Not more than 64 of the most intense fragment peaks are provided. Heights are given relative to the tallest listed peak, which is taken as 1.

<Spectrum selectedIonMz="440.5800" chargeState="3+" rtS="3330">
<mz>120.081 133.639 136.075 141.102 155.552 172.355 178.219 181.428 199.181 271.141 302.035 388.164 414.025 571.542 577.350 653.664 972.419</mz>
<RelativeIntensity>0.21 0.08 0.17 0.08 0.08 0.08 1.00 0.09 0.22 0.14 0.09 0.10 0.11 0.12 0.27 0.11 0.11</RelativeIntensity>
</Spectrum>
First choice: MQQLK[+114.0429]GFVVR 60% / another sequence or form 40%
Ion assignments: y5 = 577.350 | immonium F = 120.081 | b3 = 388.164

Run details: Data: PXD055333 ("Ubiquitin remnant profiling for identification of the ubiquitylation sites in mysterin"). The sample was obtained from Homo sapiens. The sample: strain: HEK293T; material: cells; extract: K-ε-GG ubiquitin remnant peptide enrichment. Digest: trypsin. Run on Orbitrap Fusion Lumos, fragmented with HCD.